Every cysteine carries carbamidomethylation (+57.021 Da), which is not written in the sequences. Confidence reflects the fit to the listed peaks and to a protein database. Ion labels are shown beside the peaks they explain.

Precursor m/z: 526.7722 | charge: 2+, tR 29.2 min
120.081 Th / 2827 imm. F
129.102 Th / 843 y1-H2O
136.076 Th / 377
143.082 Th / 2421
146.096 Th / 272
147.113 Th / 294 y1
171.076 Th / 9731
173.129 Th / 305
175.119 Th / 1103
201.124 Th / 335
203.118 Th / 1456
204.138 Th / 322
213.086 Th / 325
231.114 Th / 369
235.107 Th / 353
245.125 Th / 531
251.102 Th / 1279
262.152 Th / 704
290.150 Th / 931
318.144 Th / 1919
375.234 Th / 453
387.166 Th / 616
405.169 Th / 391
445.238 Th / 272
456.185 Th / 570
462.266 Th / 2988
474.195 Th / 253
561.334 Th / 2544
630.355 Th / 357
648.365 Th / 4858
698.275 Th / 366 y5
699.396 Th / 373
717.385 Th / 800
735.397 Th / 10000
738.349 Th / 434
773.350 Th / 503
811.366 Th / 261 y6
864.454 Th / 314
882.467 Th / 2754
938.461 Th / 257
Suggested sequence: KLLCEDFK 65%
Neutral mass: 1051.530 Da

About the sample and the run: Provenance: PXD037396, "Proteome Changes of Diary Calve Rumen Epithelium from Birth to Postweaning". Species of origin: Bos taurus. Sample details: strain: Holstein; material: rumen epithelium. The peptides come from proteins digested with trypsin. The fragmentation method was HCD, and the measurements were made on Q Exactive HF.